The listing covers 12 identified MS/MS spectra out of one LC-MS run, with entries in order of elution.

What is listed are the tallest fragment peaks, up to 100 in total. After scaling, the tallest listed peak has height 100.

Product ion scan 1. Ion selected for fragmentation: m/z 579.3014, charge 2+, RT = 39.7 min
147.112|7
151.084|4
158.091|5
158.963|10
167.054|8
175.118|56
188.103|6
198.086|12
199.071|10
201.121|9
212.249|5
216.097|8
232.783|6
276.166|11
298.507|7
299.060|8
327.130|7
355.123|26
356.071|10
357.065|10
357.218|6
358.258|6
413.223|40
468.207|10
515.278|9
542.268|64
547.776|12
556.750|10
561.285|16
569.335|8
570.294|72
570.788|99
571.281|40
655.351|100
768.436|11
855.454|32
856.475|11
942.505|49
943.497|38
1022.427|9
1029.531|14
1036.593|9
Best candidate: QSSSLLEHTR - 0.99
Peaks accounted for: 175.12 = y1; 276.17 = y2; 413.22 = y3; 542.27 = y4; 655.35 = y5; 768.44 = y6; 942.51 = y8; 1029.53 = y9; 216.10 = b2; 158.09 = y1-17; 198.09 = b2-18; 199.07 = b2-17; 188.10 = a2; 570.29 = precursor-18^2+; 570.79 = precursor-17^2+; 201.12 = internal-SL

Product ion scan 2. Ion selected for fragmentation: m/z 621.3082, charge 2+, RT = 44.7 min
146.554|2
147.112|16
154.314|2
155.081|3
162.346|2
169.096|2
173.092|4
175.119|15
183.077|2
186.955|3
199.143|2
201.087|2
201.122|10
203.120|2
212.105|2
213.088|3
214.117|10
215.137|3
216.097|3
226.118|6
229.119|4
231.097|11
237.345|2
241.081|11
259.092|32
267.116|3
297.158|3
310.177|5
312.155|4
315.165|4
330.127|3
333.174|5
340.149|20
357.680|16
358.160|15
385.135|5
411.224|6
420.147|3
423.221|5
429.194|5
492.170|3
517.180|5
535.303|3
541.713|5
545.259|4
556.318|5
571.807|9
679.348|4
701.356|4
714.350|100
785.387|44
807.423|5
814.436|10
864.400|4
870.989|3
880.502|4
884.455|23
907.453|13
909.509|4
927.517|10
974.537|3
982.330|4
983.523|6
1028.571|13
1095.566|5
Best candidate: EEVVAPGGAGAER - 0.90
Peaks accounted for: 175.12 = y1; 714.35 = y8; 357.68 = y8^2+; 785.39 = y9; 884.46 = y10; 983.52 = y11; 259.09 = b2; 358.16 = b3; 241.08 = b2-18; 340.15 = b3-18; 231.10 = a2; 155.08 = internal-PG; 169.10 = internal-AP; 173.09 = internal-AE-28; 183.08 = internal-AE-18; 199.14 = internal-VV; 201.09 = internal-AE; 201.12 = internal-EV-28; 226.12 = internal-APG; 229.12 = internal-EV
Likely interfering peptide: VNTLIRPDGEK [z=2] - 147.11 = y1; 214.12 = b2; 315.17 = b3; 333.17 = y3; 701.36 = y6; 814.44 = y7; 909.51 = b8; 927.52 = y8; 1028.57 = y9

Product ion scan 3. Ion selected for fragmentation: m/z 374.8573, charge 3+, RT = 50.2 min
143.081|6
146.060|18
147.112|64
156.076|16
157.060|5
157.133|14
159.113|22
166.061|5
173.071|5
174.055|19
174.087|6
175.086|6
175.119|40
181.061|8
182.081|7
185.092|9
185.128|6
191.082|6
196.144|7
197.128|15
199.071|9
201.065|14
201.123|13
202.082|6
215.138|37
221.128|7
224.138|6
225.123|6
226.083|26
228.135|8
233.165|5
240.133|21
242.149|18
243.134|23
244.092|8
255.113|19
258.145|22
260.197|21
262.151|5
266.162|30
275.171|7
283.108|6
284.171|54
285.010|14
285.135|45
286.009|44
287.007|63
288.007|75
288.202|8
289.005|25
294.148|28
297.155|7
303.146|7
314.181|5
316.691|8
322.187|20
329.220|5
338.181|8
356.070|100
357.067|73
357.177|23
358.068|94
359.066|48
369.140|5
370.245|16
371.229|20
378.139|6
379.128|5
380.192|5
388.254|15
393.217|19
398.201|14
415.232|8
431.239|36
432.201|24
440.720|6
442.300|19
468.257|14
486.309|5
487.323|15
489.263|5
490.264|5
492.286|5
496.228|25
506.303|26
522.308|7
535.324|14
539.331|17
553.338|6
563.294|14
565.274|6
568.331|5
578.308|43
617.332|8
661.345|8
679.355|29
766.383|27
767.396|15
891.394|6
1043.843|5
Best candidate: LENSTFFHK - 0.99
Peaks accounted for: 147.11 = y1; 284.17 = y2; 431.24 = y3; 578.31 = y4; 679.36 = y5; 766.38 = y6; 440.72 = y7^2+; 294.15 = y7^3+; 243.13 = b2; 357.18 = b3; 266.16 = y2-18; 661.35 = y5-18; 432.20 = y7-17^2+; 225.12 = b2-18; 215.14 = a2

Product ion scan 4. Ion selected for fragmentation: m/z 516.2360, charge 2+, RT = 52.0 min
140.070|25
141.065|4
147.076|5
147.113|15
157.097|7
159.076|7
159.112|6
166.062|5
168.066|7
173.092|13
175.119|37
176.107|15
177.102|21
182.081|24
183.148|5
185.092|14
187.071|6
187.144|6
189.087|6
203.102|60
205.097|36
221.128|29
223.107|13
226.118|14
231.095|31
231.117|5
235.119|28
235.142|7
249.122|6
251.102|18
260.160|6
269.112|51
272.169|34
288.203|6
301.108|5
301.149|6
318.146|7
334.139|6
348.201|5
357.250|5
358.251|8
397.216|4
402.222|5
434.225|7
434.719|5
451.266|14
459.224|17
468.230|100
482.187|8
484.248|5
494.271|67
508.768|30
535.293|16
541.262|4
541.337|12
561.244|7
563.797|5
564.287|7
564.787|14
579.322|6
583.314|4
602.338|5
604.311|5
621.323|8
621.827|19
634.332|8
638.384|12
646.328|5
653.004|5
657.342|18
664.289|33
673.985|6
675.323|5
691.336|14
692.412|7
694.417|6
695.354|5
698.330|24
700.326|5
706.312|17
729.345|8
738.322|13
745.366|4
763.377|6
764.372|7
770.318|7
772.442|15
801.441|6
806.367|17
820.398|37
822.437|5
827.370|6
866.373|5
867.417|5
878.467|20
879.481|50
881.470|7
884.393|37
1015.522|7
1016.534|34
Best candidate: FGEGM[Oxidation]PHLQ - 0.90
Peaks accounted for: 147.08 = y1; 260.16 = y2; 397.22 = y3; 494.27 = y4; 698.33 = y6; 827.37 = y7; 884.39 = y8; 205.10 = b2; 334.14 = b3; 634.33 = y6-64; 763.38 = y7-64; 820.40 = y8-64; 866.37 = y8-18; 177.10 = a2

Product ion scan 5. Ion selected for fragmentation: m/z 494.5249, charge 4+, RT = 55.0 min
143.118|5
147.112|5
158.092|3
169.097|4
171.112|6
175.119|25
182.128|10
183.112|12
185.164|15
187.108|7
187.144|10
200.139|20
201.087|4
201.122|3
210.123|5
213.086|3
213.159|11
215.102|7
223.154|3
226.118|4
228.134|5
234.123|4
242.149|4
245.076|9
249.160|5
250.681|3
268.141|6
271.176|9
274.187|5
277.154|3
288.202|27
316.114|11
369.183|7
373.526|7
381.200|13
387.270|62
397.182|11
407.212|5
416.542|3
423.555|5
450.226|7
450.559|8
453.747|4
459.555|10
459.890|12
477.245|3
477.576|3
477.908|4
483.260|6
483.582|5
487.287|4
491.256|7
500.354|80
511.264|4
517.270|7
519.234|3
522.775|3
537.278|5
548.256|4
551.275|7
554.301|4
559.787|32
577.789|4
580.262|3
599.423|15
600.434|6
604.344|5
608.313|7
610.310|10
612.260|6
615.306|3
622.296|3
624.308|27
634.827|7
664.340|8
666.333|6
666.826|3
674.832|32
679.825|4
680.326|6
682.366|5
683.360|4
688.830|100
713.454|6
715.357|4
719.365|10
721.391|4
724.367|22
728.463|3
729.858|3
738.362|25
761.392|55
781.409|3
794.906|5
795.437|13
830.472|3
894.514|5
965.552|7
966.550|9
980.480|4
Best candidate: [Gln->pyro-Glu]-QREPQKRPDEEVLVLR - 0.99
Peaks accounted for: 175.12 = y1; 288.20 = y2; 387.27 = y3; 500.35 = y4; 250.68 = y4^2+; 599.42 = y5; 728.46 = y6; 268.14 = b2; 397.18 = b3; 622.30 = b5; 453.75 = b7^2+; 559.79 = b9^2+; 373.53 = b9^3+; 624.31 = b10^2+; 416.54 = b10^3+; 688.83 = b11^2+; 459.56 = b11^3+; 738.36 = b12^2+; 794.91 = b13^2+; 158.09 = y1-17; 271.18 = y2-17; 604.34 = y10-18^2+; 551.28 = b9-17^2+; 615.31 = b10-18^2+; 679.83 = b11-18^2+; 369.18 = a3; 185.16 = internal-VL-28; 213.09 = internal-PD; 213.16 = internal-VL; 226.12 = internal-PQ; 245.08 = internal-DE; 511.26 = internal-REPQ; 459.89 = b11^3+ 13C
Likely interfering peptide: VDEAVAVLQAHQAK [z=3] - 147.11 = y1; 215.10 = b2; 554.30 = y5; 682.37 = y6; 894.51 = y8; 965.55 = y9

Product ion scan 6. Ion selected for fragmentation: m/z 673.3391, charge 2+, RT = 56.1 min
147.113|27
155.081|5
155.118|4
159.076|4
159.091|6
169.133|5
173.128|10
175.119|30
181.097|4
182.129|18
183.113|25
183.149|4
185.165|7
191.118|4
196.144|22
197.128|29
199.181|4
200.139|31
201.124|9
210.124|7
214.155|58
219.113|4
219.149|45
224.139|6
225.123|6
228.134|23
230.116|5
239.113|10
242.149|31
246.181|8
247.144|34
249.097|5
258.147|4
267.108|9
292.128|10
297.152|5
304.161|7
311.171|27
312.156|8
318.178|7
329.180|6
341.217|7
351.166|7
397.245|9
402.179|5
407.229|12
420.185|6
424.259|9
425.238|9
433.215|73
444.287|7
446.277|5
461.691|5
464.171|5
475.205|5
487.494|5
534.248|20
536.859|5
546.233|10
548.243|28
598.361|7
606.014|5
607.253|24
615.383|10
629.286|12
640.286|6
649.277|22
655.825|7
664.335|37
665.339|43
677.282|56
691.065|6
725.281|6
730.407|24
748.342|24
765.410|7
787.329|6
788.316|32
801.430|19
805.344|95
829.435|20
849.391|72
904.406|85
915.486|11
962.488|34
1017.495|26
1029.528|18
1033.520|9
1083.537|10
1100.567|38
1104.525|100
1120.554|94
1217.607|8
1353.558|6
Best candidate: QLSLVQEDGSNR - 0.99
Peaks accounted for: 175.12 = y1; 433.22 = y4; 548.24 = y5; 677.28 = y6; 805.34 = y7; 904.41 = y8; 1017.50 = y9; 1104.53 = y10; 1217.61 = y11; 242.15 = b2; 329.18 = b3; 787.33 = y7-18; 788.32 = y7-17; 224.14 = b2-18; 225.12 = b2-17; 311.17 = b3-18; 312.16 = b3-17; 424.26 = b4-18; 425.24 = b4-17; 214.16 = a2; 664.34 = precursor-18^2+; 173.13 = internal-LS-28; 183.11 = internal-LS-18; 200.14 = internal-VQ-28; 201.12 = internal-LS; 228.13 = internal-VQ; 341.22 = internal-LVQ

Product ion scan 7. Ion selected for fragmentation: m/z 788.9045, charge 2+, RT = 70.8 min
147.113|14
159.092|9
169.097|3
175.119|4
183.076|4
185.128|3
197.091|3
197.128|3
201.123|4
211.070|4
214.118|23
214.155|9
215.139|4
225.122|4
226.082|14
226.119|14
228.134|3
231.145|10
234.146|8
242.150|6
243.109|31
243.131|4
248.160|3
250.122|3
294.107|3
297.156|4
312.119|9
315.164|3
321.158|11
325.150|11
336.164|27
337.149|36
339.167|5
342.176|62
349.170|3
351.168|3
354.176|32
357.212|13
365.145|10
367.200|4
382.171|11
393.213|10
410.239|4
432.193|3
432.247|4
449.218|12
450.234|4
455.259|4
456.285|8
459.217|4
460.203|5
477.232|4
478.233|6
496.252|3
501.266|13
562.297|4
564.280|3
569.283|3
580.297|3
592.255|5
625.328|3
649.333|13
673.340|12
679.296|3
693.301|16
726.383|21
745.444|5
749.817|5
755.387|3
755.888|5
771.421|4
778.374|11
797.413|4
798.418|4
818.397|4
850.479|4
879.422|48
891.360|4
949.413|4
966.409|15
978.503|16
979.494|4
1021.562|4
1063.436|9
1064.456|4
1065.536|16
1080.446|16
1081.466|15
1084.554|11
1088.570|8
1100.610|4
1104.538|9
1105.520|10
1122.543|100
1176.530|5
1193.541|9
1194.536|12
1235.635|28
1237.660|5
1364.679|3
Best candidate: VNQIGSVTESLQACK - 0.85; else VNQIGSVTESIQACK - 0.15
Peaks accounted for (first sequence): 147.11 = y1; 250.12 = y2; 321.16 = y3; 449.22 = y4; 562.30 = y5; 649.33 = y6; 778.37 = y7; 879.42 = y8; 1122.54 = y11; 1235.64 = y12; 214.12 = b2; 342.18 = b3; 455.26 = b4; 432.19 = y4-17; 1104.54 = y11-18; 1105.52 = y11-17; 673.34 = y13-18^2+; 197.09 = b2-17; 325.15 = b3-17; 201.12 = internal-VT; 214.16 = internal-QI-28; 242.15 = internal-QI; 243.11 = internal-NQ; 357.21 = internal-IGSV

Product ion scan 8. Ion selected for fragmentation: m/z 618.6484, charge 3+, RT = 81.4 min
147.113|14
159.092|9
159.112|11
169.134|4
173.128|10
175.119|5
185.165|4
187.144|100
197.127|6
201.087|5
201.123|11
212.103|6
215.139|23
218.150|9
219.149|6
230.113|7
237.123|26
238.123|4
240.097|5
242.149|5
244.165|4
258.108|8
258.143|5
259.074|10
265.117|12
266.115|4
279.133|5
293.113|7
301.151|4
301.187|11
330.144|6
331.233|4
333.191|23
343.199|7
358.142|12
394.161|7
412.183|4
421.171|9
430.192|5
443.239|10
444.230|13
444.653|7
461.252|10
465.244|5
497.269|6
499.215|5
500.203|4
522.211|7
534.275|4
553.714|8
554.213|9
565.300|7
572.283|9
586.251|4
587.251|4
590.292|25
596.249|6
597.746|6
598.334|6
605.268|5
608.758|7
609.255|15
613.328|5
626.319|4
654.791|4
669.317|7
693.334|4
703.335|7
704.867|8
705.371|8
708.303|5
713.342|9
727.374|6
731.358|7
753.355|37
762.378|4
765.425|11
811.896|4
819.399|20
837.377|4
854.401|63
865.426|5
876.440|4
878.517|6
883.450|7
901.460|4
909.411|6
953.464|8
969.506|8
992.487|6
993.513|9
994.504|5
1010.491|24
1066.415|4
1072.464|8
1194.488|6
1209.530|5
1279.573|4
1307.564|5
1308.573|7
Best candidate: TIQTAESLGVTYEQWK - 0.99
Peaks accounted for: 147.11 = y1; 333.19 = y2; 461.25 = y3; 590.29 = y4; 753.36 = y5; 854.40 = y6; 953.46 = y7; 1010.49 = y8; 215.14 = b2; 343.20 = b3; 731.36 = b7; 901.46 = b9; 443.24 = y3-18; 572.28 = y4-18; 837.38 = y6-17; 992.49 = y8-18; 197.13 = b2-18; 497.27 = b5-18; 626.32 = b6-18; 713.34 = b7-18; 883.45 = b9-18; 187.14 = a2; 173.13 = internal-SL-28; 201.09 = internal-AE; 201.12 = internal-SL; 212.10 = internal-QT-18; 230.11 = internal-QT; 237.12 = internal-TY-28; 240.10 = internal-EQ-18; 242.15 = internal-IQ; 258.11 = internal-EQ; 258.14 = internal-SLG; 265.12 = internal-TY; 293.11 = internal-YE; 301.15 = internal-QTA; 394.16 = internal-TYE; 421.17 = internal-YEQ; 430.19 = internal-QTAE; 159.09 = immonium W

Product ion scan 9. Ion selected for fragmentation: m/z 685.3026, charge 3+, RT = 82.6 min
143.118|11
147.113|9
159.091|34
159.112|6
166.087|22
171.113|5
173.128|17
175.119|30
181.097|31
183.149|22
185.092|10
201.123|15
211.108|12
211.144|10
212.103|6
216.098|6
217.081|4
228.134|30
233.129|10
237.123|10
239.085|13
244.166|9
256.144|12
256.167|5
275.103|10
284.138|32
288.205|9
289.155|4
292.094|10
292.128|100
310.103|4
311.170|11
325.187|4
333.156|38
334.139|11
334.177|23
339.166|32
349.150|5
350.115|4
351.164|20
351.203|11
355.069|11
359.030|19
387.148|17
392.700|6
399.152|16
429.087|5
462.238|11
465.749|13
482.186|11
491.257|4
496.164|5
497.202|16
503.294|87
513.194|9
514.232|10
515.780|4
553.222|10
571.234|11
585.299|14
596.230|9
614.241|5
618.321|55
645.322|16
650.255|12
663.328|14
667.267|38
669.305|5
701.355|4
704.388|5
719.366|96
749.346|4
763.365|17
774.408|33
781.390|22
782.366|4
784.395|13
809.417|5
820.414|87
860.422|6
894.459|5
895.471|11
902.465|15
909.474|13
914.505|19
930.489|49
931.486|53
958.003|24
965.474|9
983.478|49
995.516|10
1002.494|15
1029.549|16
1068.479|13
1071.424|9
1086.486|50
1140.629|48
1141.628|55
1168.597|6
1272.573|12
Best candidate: NPDGETAPWCYTTDSQLR - 0.99
Peaks accounted for: 175.12 = y1; 288.21 = y2; 503.29 = y4; 618.32 = y5; 719.37 = y6; 820.41 = y7; 983.48 = y8; 1086.49 = y9; 1272.57 = y10; 212.10 = b2; 513.19 = b5; 614.24 = b6; 1071.42 = b10; 701.36 = y6-18; 965.47 = y8-18; 1068.48 = y9-18; 310.10 = b3-17; 496.16 = b5-17; 596.23 = b6-18; 667.27 = b7-18; 387.15 = internal-PWC; 399.15 = internal-PDGE; 571.23 = internal-PDGETA; 159.09 = immonium W

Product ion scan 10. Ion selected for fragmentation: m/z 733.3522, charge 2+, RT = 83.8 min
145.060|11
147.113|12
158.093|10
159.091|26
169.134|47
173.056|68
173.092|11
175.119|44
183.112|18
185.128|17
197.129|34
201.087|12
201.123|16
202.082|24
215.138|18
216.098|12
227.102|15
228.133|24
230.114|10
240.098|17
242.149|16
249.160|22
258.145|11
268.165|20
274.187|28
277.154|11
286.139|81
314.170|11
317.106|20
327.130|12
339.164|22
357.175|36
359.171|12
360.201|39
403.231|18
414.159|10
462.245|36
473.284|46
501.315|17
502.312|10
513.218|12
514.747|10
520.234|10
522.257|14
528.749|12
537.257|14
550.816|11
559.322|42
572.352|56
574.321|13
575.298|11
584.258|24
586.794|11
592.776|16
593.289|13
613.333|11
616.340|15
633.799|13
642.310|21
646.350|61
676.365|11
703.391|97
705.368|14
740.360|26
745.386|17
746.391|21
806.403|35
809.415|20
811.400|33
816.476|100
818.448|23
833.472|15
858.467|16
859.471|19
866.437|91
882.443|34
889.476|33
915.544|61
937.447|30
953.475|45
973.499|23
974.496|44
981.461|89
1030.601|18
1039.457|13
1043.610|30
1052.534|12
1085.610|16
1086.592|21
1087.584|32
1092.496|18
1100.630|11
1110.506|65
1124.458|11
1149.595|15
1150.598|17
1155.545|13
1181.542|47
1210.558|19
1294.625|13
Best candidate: SNDPVAAAFADM[Oxidation]LK - 0.90
Peaks accounted for: 147.11 = y1; 522.26 = y4; 593.29 = y5; 740.36 = y6; 811.40 = y7; 882.44 = y8; 953.48 = y9; 1052.53 = y10; 1149.60 = y11; 575.30 = y11^2+; 202.08 = b2; 317.11 = b3; 414.16 = b4; 513.22 = b5; 584.26 = b6; 676.37 = y6-64; 889.48 = y9-64; 1150.60 = y11 13C

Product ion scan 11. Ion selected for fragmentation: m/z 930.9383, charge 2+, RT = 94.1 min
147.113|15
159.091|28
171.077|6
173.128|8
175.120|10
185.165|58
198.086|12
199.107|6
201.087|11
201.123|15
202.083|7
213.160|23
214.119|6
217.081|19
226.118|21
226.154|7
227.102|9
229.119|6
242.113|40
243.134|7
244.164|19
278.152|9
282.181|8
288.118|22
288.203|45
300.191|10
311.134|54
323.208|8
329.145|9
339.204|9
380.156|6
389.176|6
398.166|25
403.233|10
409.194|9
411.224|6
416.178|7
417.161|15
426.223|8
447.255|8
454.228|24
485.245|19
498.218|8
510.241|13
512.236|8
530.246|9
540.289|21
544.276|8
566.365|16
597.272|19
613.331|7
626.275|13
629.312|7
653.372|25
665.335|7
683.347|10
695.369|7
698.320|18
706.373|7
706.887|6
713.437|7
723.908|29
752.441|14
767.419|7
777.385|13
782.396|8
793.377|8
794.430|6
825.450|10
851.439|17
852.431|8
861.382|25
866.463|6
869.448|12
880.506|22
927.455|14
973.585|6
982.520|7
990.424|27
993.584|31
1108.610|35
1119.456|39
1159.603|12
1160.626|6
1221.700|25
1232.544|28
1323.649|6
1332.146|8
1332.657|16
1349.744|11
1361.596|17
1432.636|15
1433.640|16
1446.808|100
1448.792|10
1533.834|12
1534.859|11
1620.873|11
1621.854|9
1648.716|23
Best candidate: VISEAELEEYTSTMMK - 0.99
Peaks accounted for: 147.11 = y1; 278.15 = y2; 409.19 = y3; 510.24 = y4; 597.27 = y5; 698.32 = y6; 861.38 = y7; 990.42 = y8; 1232.54 = y10; 1361.60 = y11; 1432.64 = y12; 1648.72 = y14; 213.16 = b2; 300.19 = b3; 629.31 = b6; 282.18 = b3-18; 411.22 = b4-18; 185.17 = a2; 288.12 = internal-SEA; 417.16 = internal-SEAE; 1433.64 = y12 13C

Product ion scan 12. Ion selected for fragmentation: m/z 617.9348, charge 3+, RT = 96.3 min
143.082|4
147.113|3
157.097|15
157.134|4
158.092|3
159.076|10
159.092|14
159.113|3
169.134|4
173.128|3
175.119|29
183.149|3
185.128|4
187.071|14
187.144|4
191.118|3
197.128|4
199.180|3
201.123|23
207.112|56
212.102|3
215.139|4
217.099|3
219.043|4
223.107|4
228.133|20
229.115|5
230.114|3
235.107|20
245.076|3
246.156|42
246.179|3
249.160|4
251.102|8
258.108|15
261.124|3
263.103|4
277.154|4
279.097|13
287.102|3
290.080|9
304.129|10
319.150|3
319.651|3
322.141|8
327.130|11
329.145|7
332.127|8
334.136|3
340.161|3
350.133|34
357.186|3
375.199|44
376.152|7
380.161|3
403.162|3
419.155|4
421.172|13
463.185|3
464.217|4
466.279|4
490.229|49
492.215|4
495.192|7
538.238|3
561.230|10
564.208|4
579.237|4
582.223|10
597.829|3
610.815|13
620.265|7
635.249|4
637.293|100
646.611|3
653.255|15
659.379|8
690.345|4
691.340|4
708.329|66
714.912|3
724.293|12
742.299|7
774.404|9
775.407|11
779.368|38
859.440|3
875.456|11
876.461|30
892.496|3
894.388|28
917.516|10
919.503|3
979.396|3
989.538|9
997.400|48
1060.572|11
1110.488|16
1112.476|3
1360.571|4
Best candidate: AYDAASYLCDAAFDEAR - 0.99
Peaks accounted for: 175.12 = y1; 246.16 = y2; 375.20 = y3; 490.23 = y4; 637.29 = y5; 319.15 = y5^2+; 708.33 = y6; 779.37 = y7; 894.39 = y8; 997.40 = y9; 1110.49 = y10; 1360.57 = y12; 235.11 = b2; 350.13 = b3; 421.17 = b4; 492.22 = b5; 579.24 = b6; 742.30 = b7; 158.09 = y1-17; 357.19 = y3-18; 620.27 = y5-17; 979.40 = y9-18; 217.10 = b2-18; 332.13 = b3-18; 403.16 = b4-18; 561.23 = b6-18; 724.29 = b7-18; 207.11 = a2; 322.14 = a3; 143.08 = internal-AA; 159.08 = internal-AS; 187.07 = internal-DA; 212.10 = internal-AAS-18; 219.04 = internal-CD; 223.11 = internal-SY-28; 230.11 = internal-AAS; 245.08 = internal-DE; 249.16 = internal-YL-28; 251.10 = internal-SY; 258.11 = internal-DAA; 263.10 = internal-FD; 277.15 = internal-YL; 279.10 = internal-YD; 290.08 = internal-CDA; 334.14 = internal-AFD; 380.16 = internal-YLC; 463.19 = internal-AFDE; 495.19 = internal-YLCD

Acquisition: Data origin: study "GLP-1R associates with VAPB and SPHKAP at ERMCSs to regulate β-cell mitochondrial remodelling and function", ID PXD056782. The sample comes from Rattus norvegicus. Conditions of this sample: material: beta cell line (insulinoma cells); extract: anti-FLAG co-immunoprecipitate, on-bead tryptic digest. Cleavage enzyme: trypsin. Instrument = Q Exactive; fragmentation = HCD.